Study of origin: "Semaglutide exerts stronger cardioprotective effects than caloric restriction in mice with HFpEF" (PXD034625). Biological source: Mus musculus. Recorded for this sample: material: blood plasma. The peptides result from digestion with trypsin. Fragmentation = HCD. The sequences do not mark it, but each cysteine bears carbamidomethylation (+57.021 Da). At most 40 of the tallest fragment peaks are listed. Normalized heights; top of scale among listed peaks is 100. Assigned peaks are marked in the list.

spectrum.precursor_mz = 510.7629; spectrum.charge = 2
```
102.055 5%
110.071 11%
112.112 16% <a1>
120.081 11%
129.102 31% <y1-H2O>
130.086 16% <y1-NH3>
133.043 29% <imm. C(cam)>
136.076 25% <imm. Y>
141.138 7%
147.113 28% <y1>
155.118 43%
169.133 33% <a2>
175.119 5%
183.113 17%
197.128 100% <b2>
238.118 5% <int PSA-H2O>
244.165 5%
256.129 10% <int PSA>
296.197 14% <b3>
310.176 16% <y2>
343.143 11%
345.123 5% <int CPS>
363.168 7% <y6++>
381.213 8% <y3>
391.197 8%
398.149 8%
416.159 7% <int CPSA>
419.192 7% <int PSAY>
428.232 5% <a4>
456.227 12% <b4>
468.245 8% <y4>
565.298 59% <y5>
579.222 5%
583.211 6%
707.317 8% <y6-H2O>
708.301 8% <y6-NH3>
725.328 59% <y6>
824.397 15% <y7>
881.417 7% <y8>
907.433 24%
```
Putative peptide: (+26.02)-IGVCPSAYK
How sure: good
Other candidates: n/a
PTMs: an acetaldehyde adduct on the N-terminus; Precursor mass error: +0.2 ppm; Cleavages seen: 8 of 8; Source protein: Prosaposin (Psap, Q61207); Position in protein: 512-520; Precursor neutral mass: 1019.511 Da; Order taken from the database: none